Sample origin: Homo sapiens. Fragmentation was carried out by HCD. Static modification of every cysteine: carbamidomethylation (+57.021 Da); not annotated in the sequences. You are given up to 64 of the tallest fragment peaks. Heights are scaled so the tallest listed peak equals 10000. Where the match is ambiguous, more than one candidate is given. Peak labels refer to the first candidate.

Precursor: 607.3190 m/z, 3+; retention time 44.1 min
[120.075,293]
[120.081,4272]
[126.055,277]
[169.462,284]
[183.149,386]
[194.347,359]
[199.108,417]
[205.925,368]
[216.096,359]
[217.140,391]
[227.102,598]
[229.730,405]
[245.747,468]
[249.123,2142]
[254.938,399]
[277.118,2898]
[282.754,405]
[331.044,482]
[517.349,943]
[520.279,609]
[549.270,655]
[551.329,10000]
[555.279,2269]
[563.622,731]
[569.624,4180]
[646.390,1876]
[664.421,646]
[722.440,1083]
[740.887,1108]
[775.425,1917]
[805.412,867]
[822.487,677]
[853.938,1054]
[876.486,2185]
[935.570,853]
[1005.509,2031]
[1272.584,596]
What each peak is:
- y4, 517.349
- y5 +E, 646.390
- y6 +E, 775.425
- y7 +T, 876.486
- y12^2, 740.887
- y13^2 +E, 805.412
- y14^2 +P, 853.938
- y14^3, 569.624
- b5, 555.279
- a2, 183.149
- Imm-F, 120.081
Suggested sequence: LPETNLFETEETRKI
Reliability: 0.99
Modifications: none | Formula: C80H130N20O28 | Calculated monoisotopic mass: 1818.9363 Da | Mass error: -0.6 ppm | Share of listed intensity explained: 43% | Bonds covered: 8 of 14 | Organism: Homo sapiens | Precursor neutral mass: 1818.935 Da | Residues whose order the peaks leave open: T4-N5, L6-E8, T12-I15